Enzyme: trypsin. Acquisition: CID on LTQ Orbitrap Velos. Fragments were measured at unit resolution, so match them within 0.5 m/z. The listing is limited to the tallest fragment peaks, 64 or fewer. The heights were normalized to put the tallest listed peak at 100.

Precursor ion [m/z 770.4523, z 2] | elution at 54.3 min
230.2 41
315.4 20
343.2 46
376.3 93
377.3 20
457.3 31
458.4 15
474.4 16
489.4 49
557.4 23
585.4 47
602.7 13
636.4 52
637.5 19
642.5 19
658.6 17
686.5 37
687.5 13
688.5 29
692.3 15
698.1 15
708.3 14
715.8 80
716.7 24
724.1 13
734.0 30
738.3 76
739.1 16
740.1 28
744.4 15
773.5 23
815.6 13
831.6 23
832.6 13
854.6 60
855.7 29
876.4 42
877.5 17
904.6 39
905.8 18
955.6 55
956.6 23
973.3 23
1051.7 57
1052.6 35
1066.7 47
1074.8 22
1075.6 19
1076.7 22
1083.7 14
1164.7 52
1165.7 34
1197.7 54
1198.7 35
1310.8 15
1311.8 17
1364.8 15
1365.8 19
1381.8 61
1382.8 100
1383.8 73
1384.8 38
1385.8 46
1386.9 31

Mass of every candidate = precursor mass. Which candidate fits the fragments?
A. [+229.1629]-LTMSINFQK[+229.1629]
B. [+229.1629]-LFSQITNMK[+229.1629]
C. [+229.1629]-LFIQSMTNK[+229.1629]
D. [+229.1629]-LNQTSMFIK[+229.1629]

Candidate D: [+229.1629]-LNQTSMFIK[+229.1629]. b and y ions matched: 4 for A, 4 for B, 4 for C and 15 for D.

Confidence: 99%
Assigned peaks:
376.3,y1
854.6,y5
1051.7,b7
955.6,y6
1197.7,y8
636.4,y3
1164.7,b8
489.4,y2
585.4,b3
343.2,b1
904.6,b6
686.5,b4
1052.6,b7 isotope
1198.7,y8 isotope
1165.7,b8 isotope
457.3,b2
855.7,y5 isotope
557.4,a3
956.6,y6 isotope
773.5,b5
377.3,y1 isotope
315.4,a1
637.5,y3 isotope
1083.7,y7
687.5,b4 isotope